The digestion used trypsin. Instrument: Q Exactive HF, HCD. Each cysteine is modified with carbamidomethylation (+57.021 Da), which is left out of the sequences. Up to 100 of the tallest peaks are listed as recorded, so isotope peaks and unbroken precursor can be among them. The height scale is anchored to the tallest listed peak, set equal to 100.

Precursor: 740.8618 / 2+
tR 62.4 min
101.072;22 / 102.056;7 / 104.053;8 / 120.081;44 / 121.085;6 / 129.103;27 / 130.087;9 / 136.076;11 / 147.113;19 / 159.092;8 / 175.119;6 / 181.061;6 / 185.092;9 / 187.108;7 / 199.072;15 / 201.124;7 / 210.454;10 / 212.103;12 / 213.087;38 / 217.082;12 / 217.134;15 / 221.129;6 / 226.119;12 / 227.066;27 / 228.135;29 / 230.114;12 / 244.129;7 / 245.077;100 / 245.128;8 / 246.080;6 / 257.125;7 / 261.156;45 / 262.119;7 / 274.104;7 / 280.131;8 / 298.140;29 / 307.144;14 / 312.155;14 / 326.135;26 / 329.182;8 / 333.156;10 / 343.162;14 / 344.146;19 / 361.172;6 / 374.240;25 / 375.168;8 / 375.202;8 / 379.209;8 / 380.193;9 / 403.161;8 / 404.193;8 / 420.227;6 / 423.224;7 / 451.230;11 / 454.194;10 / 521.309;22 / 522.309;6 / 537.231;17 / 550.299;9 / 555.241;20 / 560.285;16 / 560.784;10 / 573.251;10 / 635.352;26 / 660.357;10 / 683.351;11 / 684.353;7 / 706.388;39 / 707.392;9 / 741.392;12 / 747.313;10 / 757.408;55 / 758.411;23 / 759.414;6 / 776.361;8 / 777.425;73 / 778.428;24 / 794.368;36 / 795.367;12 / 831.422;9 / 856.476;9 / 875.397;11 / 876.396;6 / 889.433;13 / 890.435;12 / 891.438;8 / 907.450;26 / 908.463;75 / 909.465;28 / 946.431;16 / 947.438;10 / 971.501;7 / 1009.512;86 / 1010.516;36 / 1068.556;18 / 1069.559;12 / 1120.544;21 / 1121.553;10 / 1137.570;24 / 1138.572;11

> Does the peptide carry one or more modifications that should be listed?
No, there is none to report.

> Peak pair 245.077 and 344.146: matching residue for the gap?
Gap of 99.069 observed, consistent with residue mass 99.068 for valine (V).

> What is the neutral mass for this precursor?
It comes to 1479.709 Da, via (m/z − 1.00728) × 2.

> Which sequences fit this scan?
EDVQTMAANFLNK
How sure: near certain

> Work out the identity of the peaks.
147.11 y1, 261.16 y2, 374.24 y3, 521.31 y4, 635.35 y5, 706.39 y6, 777.43 y7, 908.46 y8, 1009.51 y9, 1137.57 y10, 245.08 b2, 344.15 b3, 573.25 b5, 129.10 y1-H2O, 130.09 y1-NH3, 244.13 y2-NH3, 1120.54 y10-NH3, 560.29 y10-H2O^2, 227.07 b2-H2O, 326.14 b3-H2O, 454.19 b4-H2O, 555.24 b5-H2O, 102.06 a1, 217.08 a2, 212.10 int. QT-H2O, 228.14 int. VQ, 230.11 int. QT, 257.13 int. AAN, 262.12 int. NF, 329.18 int. VQT, 333.16 int. ANF, 343.16 int. DVQ, 375.17 int. TMAA, 375.20 int. NFL, 404.19 int. AANF, 101.07 immonium Q, 104.05 immonium M, 120.08 immonium F, 121.09 immonium F M+1, 246.08 b2 M+1, 522.31 y4 M+1, 560.78 y10-H2O^2 M+1, 707.39 y6 M+1, 778.43 y7 M+1, 909.47 y8 M+1, 1010.52 y9 M+1, 1121.55 y10-NH3 M+1, 1138.57 y10 M+1

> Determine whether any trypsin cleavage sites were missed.
No.

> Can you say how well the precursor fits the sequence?
m/z (calc) = 740.8587; error = +4.2 ppm.